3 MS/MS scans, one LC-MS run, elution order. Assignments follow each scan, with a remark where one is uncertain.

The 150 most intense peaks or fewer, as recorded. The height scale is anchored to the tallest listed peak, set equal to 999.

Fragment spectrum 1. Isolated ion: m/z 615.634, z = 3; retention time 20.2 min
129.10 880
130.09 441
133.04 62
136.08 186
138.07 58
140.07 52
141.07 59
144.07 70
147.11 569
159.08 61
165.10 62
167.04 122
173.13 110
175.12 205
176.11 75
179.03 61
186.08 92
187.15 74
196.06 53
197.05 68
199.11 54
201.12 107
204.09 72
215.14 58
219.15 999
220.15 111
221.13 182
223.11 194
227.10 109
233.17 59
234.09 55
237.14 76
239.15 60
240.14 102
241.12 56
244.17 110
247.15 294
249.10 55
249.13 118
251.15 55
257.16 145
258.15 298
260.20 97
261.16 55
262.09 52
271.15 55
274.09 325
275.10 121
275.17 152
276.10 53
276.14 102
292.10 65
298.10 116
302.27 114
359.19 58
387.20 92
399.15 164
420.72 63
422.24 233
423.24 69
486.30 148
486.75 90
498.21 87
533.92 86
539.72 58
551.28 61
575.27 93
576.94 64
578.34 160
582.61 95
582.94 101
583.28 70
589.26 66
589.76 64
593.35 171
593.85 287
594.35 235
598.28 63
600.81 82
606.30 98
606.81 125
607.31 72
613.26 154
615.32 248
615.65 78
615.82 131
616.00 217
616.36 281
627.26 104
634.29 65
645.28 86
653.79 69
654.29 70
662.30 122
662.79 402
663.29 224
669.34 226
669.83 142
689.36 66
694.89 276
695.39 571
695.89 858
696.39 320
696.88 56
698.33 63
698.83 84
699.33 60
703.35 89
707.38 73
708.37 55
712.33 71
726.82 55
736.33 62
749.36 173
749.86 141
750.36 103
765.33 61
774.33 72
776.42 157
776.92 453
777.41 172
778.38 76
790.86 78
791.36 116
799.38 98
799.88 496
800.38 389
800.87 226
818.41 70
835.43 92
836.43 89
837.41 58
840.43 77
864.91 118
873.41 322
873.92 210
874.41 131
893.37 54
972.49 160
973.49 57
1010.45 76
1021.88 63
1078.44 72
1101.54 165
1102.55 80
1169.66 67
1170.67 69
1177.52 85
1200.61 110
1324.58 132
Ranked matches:
#1 VFTC(cam)HVEHQQ(deam)GVFQK (0.90)
#2 VFTC(cam)HVEHQ(deam)QGVFQK (0.05)
Too few site-determining ions to place the modification firmly.
PTMs: carbamidomethylation on C4 and deamidation on Q10
Matched intensity: 49%
From protein: Ig mu chain C region (IGHM, A0A3Q2H908)
Annotated peaks (first sequence): y1 = 147.11 | y2 = 275.17 | y3 = 422.24 | y4^2 = 261.16 | y5 = 578.34 | y6 = 707.38 | y7 = 835.43 | y8 = 972.49 | y8^2 = 486.75 | y9 = 1101.54 | y9^2 = 551.28 | y10 = 1200.61 | y10^2 = 600.81 | y11^2 = 669.34 | y12^2 = 749.36 | y13^2 = 799.88 | y14^3 = 582.61 | b2 = 247.15 | b5 = 645.28 | b7 = 873.41 | b8 = 1010.45 | b10^2 = 634.29 | b11 = 1324.58 | b11^2 = 662.79 | b12^2 = 712.33 | y1-18 = 129.10 | y1-17 = 130.09 | y2-18 = 257.16 | y2-17 = 258.15 | y7-17 = 818.41 | y13-18^2 = 790.86 | y13-17^2 = 791.36 | y14-17^2 = 864.91 | b11-18^2 = 653.79 | b11-17^2 = 654.29 | a2 = 219.15 | internal-FT-28 = 221.13 | internal-TC(cam)-28 = 234.09 | internal-HV = 237.14 | internal-FT = 249.13 | internal-TC(cam) = 262.09 | internal-FQ = 276.14 | internal-C(cam)H = 298.10 | internal-TC(cam)H = 399.15 | internal-TC(cam)HV = 498.21 | imm C(cam) = 133.04 | a2+i = 220.15 | y3+i = 423.24 | y14^3+i = 582.94 | y14^3+2i = 583.28 | b11^2+i = 663.29 | y12^2+i = 749.86 | y12^2+2i = 750.36 | y13^2+i = 800.38 | y13^2+2i = 800.87 | y7+i = 836.43 | b7+i = 874.41 | y8+i = 973.49 | y9+i = 1102.55

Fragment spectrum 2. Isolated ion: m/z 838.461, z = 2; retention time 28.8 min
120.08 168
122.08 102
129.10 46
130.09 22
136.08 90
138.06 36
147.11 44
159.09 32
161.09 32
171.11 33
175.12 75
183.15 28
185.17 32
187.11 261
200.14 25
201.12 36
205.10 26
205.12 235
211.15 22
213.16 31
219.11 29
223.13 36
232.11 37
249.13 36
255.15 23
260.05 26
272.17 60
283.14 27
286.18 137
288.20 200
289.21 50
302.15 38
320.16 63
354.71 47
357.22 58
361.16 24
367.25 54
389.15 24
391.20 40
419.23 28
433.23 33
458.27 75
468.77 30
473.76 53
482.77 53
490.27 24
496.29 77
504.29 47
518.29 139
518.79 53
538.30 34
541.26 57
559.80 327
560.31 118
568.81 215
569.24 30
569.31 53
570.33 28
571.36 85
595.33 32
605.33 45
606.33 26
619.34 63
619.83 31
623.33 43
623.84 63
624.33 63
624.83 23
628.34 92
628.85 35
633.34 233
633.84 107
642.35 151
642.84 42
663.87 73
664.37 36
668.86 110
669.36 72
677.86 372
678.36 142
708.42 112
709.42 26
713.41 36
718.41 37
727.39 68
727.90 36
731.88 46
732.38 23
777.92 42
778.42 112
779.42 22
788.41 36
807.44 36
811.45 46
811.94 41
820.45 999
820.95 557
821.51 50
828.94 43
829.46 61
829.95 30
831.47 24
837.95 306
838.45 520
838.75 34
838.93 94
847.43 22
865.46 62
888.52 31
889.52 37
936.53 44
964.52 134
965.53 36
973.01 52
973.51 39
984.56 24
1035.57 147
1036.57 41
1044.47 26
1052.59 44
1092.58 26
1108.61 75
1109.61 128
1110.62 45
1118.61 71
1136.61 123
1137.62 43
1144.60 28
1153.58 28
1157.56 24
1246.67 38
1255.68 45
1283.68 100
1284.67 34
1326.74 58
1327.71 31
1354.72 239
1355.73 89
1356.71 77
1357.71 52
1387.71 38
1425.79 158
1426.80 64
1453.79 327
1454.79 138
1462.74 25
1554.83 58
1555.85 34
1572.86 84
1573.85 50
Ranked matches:
#1 VLSEHGYGLITTDIR at M+2 (0.75)
Annotated peaks: y1 = 175.12 | y2 = 288.20 | y4 = 504.29 | y5 = 605.33 | y6 = 718.41 | y8 = 888.52 | y10 = 1108.61 | y11^2 = 623.33 | b2 = 213.16 | y12-18 = 1356.71 | a2 = 185.17 | p-17^2 = 828.94 | imm Y = 136.08 | y2+i = 289.21 | y8+i = 889.52 | y10+i = 1109.61 | y10+2i = 1110.62 | y12-18+i = 1357.71

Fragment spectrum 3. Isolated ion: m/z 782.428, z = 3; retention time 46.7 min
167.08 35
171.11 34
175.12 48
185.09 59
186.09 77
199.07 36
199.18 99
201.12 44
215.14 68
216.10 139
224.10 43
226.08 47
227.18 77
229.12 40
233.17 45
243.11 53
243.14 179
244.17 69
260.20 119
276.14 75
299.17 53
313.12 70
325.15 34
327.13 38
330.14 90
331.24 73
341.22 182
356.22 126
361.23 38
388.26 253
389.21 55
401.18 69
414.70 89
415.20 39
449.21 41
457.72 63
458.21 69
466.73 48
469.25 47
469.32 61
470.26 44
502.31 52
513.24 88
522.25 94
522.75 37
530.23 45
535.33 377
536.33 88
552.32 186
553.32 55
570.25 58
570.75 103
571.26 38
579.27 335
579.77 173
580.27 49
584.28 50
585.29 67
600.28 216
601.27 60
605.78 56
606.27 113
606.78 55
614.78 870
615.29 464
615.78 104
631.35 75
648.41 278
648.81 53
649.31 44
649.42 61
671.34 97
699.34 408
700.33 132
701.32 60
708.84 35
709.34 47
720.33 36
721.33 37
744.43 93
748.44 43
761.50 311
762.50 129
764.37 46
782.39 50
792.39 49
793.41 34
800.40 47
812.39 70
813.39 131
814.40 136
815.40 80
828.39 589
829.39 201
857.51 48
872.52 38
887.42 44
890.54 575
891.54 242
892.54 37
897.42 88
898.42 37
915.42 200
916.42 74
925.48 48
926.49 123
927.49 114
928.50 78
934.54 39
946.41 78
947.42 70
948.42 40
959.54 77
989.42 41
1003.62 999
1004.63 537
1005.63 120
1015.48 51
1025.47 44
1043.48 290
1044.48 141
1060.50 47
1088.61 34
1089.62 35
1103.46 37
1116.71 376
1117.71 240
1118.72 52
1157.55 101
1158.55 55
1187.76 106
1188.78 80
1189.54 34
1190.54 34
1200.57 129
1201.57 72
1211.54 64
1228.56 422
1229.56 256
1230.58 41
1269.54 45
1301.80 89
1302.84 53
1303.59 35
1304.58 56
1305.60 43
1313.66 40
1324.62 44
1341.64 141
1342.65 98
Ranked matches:
#1 NAREEVESQNAILELIFGALK at M+1 (0.99)
PTMs: none
Matched intensity: 74%
From protein: AIG1-type G domain-containing protein (F7BTI3)
Annotated peaks: y2 = 260.20 | y3 = 331.24 | y4 = 388.26 | y5 = 535.33 | y6 = 648.41 | y7 = 761.50 | y8 = 890.54 | y9 = 1003.62 | y10 = 1116.71 | y11 = 1187.76 | y12 = 1301.80 | b2 = 186.09 | b5 = 600.28 | b6 = 699.34 | b7 = 828.39 | b7^2 = 414.70 | b8 = 915.42 | b8^2 = 458.21 | b9 = 1043.48 | b9^2 = 522.25 | b10^2 = 579.27 | b11 = 1228.56 | b11^2 = 614.78 | b12 = 1341.64 | b14^2 = 792.39 | y8-18 = 872.52 | b8-18 = 897.42 | b8-18^2 = 449.21 | b9-18 = 1025.47 | b9-18^2 = 513.24 | b10-18^2 = 570.25 | b10-17^2 = 570.75 | b11-17 = 1211.54 | b11-18^2 = 605.78 | b11-17^2 = 606.27 | b12-17 = 1324.62 | a7 = 800.40 | a9 = 1015.48 | a11 = 1200.57 | a12 = 1313.66 | internal-IL-28 = 199.18 | internal-EV-28 = 201.12 | internal-LE-28 = 215.14 | internal-SQ = 216.10 | internal-IL = 227.18 | internal-EV = 229.12 | internal-QN = 243.11 | internal-LE = 243.14 | internal-FGA = 276.14 | internal-NAI = 299.17 | internal-SQN = 330.14 | internal-ILE = 356.22 | internal-SQNA = 401.18 | b7^2+i = 415.20 | b9^2+i = 522.75 | y5+i = 536.33 | b10-17^2+i = 571.26 | b10^2+i = 579.77 | b10^2+2i = 580.27 | b11-17^2+i = 606.78 | b11^2+i = 615.29 | b11^2+2i = 615.78 | y7+i = 762.50 | b7+i = 829.39 | y8+i = 891.54 | y8+2i = 892.54 | b8-18+i = 898.42 | b8+i = 916.42 | y9+i = 1004.63 | y9+2i = 1005.63 | b9+i = 1044.48 | y10+i = 1117.71 | y10+2i = 1118.72 | a11+i = 1201.57 | b11+i = 1229.56 | b11+2i = 1230.58 | b12+i = 1342.65

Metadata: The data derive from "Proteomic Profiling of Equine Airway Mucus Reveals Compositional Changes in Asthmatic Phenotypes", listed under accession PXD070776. The sample was sourced from Equus caballus. The study asks how the protein composition of airway mucus changes in equine asthma. Mucus was isolated from bronchoalveolar lavage fluid of healthy horses and of horses with mild to moderate or severe asthma, mostly in technical triplicate, and quantified by label-free proteomics. Experimental condition: material: airway mucus from bronchoalveolar lavage fluid; extract: Alcian Blue precipitated mucus pellet, FASP tryptic digest. Proteins were proteolysed with trypsin. Instrument used: Q Exactive HF. Fragmentation used: HCD.